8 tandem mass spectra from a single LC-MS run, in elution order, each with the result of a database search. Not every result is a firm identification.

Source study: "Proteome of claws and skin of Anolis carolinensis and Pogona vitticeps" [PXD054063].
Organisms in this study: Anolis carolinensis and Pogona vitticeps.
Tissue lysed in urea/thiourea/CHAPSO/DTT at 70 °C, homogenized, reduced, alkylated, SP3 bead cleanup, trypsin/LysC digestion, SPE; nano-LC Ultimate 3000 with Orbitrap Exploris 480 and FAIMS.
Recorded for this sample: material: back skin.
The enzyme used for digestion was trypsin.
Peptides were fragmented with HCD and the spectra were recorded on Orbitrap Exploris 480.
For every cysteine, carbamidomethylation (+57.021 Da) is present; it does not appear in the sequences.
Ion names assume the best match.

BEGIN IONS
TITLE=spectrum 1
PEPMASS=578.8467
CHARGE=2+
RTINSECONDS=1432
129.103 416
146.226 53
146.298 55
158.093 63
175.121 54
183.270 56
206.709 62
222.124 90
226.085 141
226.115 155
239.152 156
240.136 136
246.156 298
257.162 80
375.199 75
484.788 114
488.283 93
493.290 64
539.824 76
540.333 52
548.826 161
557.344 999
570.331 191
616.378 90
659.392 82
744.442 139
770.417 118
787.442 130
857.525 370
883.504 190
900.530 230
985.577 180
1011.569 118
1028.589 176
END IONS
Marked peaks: y1 +R (175.121), y2 +A (246.156), y3 +E (375.199), y4 +L (488.283), y5 +K(carb) (659.392), y6 +Q (787.442), y7 +I (900.530), y8 +Q (1028.589), b2 +KQ (257.162), y1-NH3 (158.093), y6-NH3 (770.417), y7-NH3 (883.504), y8-NH3 (1011.569), b2-H2O (239.152), b2-NH3 (240.136), precursor-NH3++ (570.331)
Sequence: KQIQK(carb)LEAR
Confidence in the match: possible
Other contenders: KQLQK(carb)LEAR - possible
These differ only by I and L, which have the same mass.

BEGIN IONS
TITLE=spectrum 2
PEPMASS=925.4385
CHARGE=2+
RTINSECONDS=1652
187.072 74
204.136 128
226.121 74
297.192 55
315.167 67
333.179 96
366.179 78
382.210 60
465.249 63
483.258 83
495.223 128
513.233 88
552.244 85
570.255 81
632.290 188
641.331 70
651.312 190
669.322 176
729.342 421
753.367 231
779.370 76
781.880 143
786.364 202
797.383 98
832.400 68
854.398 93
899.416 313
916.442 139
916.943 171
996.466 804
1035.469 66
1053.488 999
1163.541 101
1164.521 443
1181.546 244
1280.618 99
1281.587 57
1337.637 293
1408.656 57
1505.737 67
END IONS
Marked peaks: y2 +GK (204.136), y3 +E (333.179), y6 +P(ox)GE (632.290), y7 +P (729.342), y8 +G (786.364), y9 +P(ox) (899.416), y10 +P (996.466), y11 +G (1053.488), y12 +Q (1181.546), y13 +V (1280.618), y14 +G (1337.637), y15 +A (1408.656), y16 +P (1505.737), y16++ (753.367), y17++ +G (781.880), y18++ +T (832.400), b2 +GE (187.072), b6 (513.233), b7 +G (570.255), b8 +V (669.322), b9 +Q (797.383), b10 +G (854.398), y3-H2O (315.167), y11-H2O (1035.469), y12-H2O (1163.541), y12-NH3 (1164.521), b6-H2O (495.223), b7-H2O (552.244), b8-H2O (651.312), b9-H2O (779.370), a8 (641.331), precursor-H2O++ (916.442), GPA internal (226.121), VQGP internal (382.210), precursor-H2O++ iso1 (916.943)
Sequence: GETGPAGVQGPP(ox)GPP(ox)GEEGK
Confidence in the match: likely
Other contenders: n/a

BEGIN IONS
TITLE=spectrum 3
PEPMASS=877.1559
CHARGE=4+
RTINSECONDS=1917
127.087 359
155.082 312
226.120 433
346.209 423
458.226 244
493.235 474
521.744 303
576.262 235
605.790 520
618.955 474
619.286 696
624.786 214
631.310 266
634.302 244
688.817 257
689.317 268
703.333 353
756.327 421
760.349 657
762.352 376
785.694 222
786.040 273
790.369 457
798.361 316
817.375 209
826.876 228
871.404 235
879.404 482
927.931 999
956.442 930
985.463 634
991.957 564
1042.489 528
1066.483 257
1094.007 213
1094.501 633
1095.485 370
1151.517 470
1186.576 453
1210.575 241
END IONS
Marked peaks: y4 (346.209), y7 +P(ox)GD (631.310), y8 +E (760.349), y9 +G (817.375), y13 (1186.576), y19++ (879.404), y20++ +P (927.931), y20+++ (618.955), y21++ +G (956.442), y22++ +A (991.957), y24++ +GF (1094.007), y26+++ +PA (785.694), b8 (756.327), b12 (1094.501), b13 +G (1151.517), b13++ (576.262), b14++ +P (624.786), b16++ +AG (688.817), b17++ +F (762.352), GP-CO internal (127.087), GP internal (155.082), GPA internal (226.120), y20+++ iso1 (619.286), b16++ iso1 (689.317)
Sequence: GAP(ox)GDRGEP(ox)GPAGPAGFAGPP(ox)GTDGQP(ox)GAKGEP(ox)GDAGAK
Confidence in the match: unlikely
Other contenders: n/a

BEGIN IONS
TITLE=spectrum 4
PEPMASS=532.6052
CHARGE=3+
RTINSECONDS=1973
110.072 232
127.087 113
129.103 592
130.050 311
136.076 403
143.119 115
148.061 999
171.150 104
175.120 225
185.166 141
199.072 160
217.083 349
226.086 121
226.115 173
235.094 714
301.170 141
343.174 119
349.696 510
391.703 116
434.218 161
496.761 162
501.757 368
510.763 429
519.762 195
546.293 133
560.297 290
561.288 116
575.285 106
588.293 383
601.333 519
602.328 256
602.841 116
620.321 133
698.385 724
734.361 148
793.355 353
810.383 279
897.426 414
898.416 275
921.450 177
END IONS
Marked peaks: y1 +R (175.120), y5 (601.333), y5++ (301.170), y6 +P (698.385), y6++ (349.696), b3 +YNR (434.218), b5 +PG (588.293), b6++ +P (343.174), b7++ +P (391.703), b8 +D (897.426), a5 (560.297), imm Y (136.076)
Sequence: YNRPGPPDPPEVTR with an M+1 precursor
Confidence in the match: confident
Other contenders: n/a
Explained intensity: 35%
Bonds covered: 7 of 13
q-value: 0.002

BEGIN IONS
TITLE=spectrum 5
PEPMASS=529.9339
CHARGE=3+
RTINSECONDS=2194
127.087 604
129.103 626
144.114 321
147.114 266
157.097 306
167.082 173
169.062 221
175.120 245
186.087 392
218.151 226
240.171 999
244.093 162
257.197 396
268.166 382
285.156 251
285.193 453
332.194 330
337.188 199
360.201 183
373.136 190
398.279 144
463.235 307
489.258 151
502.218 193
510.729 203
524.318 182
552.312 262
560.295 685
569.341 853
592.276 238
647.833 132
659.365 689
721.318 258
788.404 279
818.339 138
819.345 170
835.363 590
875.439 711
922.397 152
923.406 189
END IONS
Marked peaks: y1 +K (147.114), y2 +A (218.151), y3 +N (332.194), y4 +M (463.235), y5 +E (592.276), y6 +E (721.318), y7 +N (835.363), y8 +S (922.397), b2 +K(carb)I (285.193), b3 +L (398.279), b5 +GN (569.341), y1-H2O (129.103), y7-NH3 (818.339), b2-NH3 (268.166), b5-NH3 (552.312), a1 (144.114), a2 (257.197), LGN internal (285.156), NEE internal (373.136)
Sequence: K(carb)ILGNPSNEEMNAK
Confidence in the match: likely
Other contenders: (carb)-KILGNPSNEEMNAK - unlikely
Localization is not certain.

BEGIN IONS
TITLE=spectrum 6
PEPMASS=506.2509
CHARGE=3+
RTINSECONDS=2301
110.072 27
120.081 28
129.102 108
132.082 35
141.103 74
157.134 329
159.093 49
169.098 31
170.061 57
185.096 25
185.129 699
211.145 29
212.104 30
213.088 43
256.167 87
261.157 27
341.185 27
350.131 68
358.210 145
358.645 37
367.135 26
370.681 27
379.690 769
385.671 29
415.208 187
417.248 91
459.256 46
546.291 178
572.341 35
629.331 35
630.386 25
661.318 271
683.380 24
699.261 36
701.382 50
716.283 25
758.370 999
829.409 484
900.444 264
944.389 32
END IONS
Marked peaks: y2 +NK (261.157), y3 +P (358.210), y4 +T (459.256), y5 +I (572.341), y6 +E (701.382), b5 (716.283), b5++ (358.645), b7 +VE (944.389), y1-H2O (129.102), y3-NH3 (341.185), y6-H2O (683.380), b5-NH3 (699.261), b5-NH3++ (350.131), precursor++ (758.370), imm H (110.072), imm W (159.093)
Sequence: WYHNDVEITPNK with an M+1 precursor
Confidence in the match: probable
Other contenders: n/a
Explained intensity: 31%
Bonds covered: 6 of 11
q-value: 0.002

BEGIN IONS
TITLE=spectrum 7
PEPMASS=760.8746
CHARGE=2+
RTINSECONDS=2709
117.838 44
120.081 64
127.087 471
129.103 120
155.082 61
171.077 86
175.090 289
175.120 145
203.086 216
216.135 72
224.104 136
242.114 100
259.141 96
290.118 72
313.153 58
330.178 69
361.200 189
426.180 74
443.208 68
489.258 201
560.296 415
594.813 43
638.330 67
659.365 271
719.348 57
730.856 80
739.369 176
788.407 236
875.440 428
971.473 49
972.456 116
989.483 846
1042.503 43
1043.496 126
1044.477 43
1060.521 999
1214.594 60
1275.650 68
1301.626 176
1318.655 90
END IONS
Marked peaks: y1 +R (175.120), y2 +W (361.200), y3 +Q (489.258), y4 +A (560.296), y5 +V (659.365), y6 +E (788.407), y7 +S (875.440), y8 +N (989.483), y9 +A (1060.521), y11 +SK(carb) (1318.655), b2 +AM (203.086), b3 +S (290.118), y8-H2O (971.473), y8-NH3 (972.456), y9-H2O (1042.503), y9-NH3 (1043.496), y10-NH3 (1214.594), y11-NH3 (1301.626), b4-H2O (443.208), a2 (175.090), SK(carb) internal (259.141), SK(carb)A internal (330.178)
Sequence: AMSK(carb)ANSEVAQWR
Confidence in the match: probable
Other contenders: n/a
Precursor error: +9.5 ppm
Explained intensity: 74%
Bonds covered: 11 of 12
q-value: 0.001

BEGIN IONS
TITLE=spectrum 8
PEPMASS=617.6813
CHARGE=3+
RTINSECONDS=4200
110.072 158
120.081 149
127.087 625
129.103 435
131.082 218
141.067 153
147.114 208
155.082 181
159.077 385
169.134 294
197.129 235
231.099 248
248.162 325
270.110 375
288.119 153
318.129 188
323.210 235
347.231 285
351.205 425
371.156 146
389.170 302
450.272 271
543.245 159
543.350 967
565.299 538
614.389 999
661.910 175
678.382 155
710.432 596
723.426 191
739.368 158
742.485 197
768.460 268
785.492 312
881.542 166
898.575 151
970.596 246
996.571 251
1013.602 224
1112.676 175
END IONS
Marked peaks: y1 +K (147.114), y2 +T (248.162), y3 +V (347.231), y5 +PV (543.350), y6 +A (614.389), y7 +K(carb) (785.492), y8 +L (898.575), y9 +D (1013.602), y10 +V (1112.676), b2 +AS (159.077), b3 +E (288.119), b4 +T (389.170), b6 +PG (543.245), b8 +PV (739.368), y1-H2O (129.103), y7-NH3 (768.460), y8-NH3 (881.542), y9-NH3 (996.571), y14-NH3++ (723.426), b2-H2O (141.067), b3-H2O (270.110), b4-H2O (371.156), a2 (131.082), PG-CO internal (127.087), PG internal (155.082), PV-CO internal (169.134), PV internal (197.129), ET internal (231.099), SET internal (318.129), PGPV internal (351.205), PGPVV internal (450.272), PGPVVD internal (565.299)
Sequence: ASETPGPVVDLK(carb)APVVTK
Confidence in the match: probable
Other contenders: n/a
Precursor error: +3.9 ppm
Explained intensity: 84%
Bonds covered: 13 of 17
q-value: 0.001